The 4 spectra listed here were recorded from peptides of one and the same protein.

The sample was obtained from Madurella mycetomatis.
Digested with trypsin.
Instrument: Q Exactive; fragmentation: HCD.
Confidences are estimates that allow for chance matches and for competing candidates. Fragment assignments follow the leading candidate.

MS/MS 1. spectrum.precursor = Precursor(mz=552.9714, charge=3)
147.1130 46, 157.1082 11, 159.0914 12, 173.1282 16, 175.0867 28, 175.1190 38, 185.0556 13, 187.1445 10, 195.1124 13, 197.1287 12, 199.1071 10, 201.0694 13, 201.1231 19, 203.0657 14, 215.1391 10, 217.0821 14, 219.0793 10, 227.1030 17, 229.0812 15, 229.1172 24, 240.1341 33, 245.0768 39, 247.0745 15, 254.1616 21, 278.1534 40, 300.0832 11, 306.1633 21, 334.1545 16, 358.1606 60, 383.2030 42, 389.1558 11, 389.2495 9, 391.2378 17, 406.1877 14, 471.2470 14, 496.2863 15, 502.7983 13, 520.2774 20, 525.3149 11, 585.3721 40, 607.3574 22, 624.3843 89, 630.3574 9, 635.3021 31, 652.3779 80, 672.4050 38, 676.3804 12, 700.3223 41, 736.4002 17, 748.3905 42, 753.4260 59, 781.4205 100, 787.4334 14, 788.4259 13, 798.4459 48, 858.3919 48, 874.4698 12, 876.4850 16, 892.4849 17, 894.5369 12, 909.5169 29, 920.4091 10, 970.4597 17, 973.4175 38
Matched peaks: 147.1130 = y1+ +K | 278.1534 = y2+ +M | 391.2378 = y3+ +L | 520.2774 = y4+ +E | 635.3021 = y5+ +D | 748.3905 = y6+ +I | 876.4850 = y7+ +K | 254.1616 = b2+ +RP | 383.2030 = b3+ +E | 496.2863 = b4+ +I | 652.3779 = b6+ +GV | 781.4205 = b7+ +E | 909.5169 = b8+ +K | 240.1341 = b4-NH3++ | 892.4849 = b8-NH3+ | 502.7983 = b9-H2O++ | 624.3843 = a6+ | 753.4260 = a7+ | 358.1606 = internal-IDE | 471.2470 = internal-IDEL
Leading candidate: RPEIGVEKIDELMK
Estimated probability: 99%
Not ruled out: -

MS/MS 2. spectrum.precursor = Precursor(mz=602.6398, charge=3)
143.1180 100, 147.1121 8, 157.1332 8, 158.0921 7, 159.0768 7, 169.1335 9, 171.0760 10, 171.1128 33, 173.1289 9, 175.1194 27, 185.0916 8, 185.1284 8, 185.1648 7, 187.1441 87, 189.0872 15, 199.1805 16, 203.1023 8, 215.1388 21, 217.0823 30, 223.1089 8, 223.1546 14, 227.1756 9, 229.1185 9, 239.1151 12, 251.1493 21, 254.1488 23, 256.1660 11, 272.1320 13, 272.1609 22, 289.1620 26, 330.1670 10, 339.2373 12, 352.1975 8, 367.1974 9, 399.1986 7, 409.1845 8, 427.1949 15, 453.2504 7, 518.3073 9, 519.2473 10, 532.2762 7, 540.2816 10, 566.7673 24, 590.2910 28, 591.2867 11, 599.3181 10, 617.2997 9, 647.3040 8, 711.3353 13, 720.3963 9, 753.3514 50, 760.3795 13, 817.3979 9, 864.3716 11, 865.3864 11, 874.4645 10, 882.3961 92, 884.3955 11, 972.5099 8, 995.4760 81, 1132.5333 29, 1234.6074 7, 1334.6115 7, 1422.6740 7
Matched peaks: 175.1194 = y1+ +R | 289.1620 = y2+ +N | 519.2473 = y4+ +TE | 590.2910 = y5+ +A | 753.3514 = y6+ +Y | 882.3961 = y7+ +E | 995.4760 = y8+ +L | 1132.5333 = y9+ +H | 566.7673 = y9++ | 617.2997 = y10++ +T | 1334.6115 = y11+ +T | 711.3353 = y12++ +S | 171.1128 = b2+ +GI | 272.1609 = b3+ +T | 158.0921 = y1-NH3+ | 272.1320 = y2-NH3+ | 864.3716 = y7-H2O+ | 254.1488 = b3-H2O+ | 143.1180 = a2+ | 171.0760 = internal-ST-H2O | 185.0916 = internal-TT-H2O | 187.1441 = internal-IT-CO | 189.0872 = internal-ST | 203.1023 = internal-TT | 215.1388 = internal-IT | 223.1546 = internal-HL-CO | 239.1151 = internal-TH | 251.1493 = internal-HL | 352.1975 = internal-THL | 427.1949 = internal-STTH
Leading candidate: GITISTTHLEYATENR
Estimated probability: 99%
Not ruled out: -

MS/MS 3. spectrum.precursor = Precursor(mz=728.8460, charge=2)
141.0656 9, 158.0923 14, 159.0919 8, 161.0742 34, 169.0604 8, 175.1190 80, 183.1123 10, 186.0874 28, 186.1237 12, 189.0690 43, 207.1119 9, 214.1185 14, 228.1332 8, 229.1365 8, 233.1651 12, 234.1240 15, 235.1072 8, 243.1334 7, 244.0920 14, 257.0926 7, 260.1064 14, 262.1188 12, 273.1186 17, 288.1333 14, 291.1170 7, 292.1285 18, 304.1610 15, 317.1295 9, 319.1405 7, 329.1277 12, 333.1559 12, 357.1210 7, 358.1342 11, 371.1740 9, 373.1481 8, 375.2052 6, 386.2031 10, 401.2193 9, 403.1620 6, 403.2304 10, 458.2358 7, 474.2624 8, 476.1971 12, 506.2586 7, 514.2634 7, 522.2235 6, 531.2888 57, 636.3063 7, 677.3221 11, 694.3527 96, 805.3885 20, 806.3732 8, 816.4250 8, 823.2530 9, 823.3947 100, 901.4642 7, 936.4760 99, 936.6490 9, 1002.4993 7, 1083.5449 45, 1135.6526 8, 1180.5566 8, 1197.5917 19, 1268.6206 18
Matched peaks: 175.1190 = y1+ +R | 403.2304 = y3+ +ID | 474.2624 = y4+ +A | 531.2888 = y5+ +G | 694.3527 = y6+ +Y | 823.3947 = y7+ +E | 936.4760 = y8+ +L | 1083.5449 = y9+ +F | 1197.5917 = y10+ +N | 1268.6206 = y11+ +A | 189.0690 = b2+ +GM | 260.1064 = b3+ +A | 158.0923 = y1-NH3+ | 273.1186 = y2-NH3+ | 386.2031 = y3-NH3+ | 514.2634 = y5-NH3+ | 677.3221 = y6-NH3+ | 805.3885 = y7-H2O+ | 806.3732 = y7-NH3+ | 1180.5566 = y10-NH3+ | 357.1210 = b4-NH3+ | 161.0742 = a2+ | 186.0874 = internal-AN | 234.1240 = internal-NF-CO | 243.1334 = internal-LE | 262.1188 = internal-NF | 292.1285 = internal-YGA | 317.1295 = internal-MAN | 333.1559 = internal-ANF | 375.2052 = internal-NFL
Leading candidate: GMANFLEYGAIDR
Estimated probability: 99%
Not ruled out: -

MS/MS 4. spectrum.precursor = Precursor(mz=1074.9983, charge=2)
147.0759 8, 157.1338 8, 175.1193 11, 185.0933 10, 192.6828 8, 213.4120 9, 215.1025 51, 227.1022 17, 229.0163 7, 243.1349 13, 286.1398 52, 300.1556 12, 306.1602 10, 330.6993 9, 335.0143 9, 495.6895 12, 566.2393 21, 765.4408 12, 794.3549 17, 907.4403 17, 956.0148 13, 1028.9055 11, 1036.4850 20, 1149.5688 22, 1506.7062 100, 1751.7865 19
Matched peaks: 175.1193 = y1+ +R | 306.1602 = y2+ +M | 566.2393 = y4+ +ME | 794.3549 = y6+ +VE | 907.4403 = y7+ +L | 1036.4850 = y8+ +E | 1149.5688 = y9+ +L | 1506.7062 = y12+ +PEM | 215.1025 = b2+ +VD | 286.1398 = b3+ +A | 227.1022 = internal-PE | 243.1349 = internal-LE | 300.1556 = internal-DAL
Leading candidate: VDALEDPEMLELVEMEMR
Estimated probability: 99%
Not ruled out: -

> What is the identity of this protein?
Elongation factor Tu (MMYC01_203541, A0A175WBP1).

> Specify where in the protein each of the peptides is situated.
GMANFLEYGAIDR (81-93), GITISTTHLEYATENR (101-116), VDALEDPEMLELVEMEMR (179-196), RPEIGVEKIDELMK (224-237).

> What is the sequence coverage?
14% (61 of 443 residues).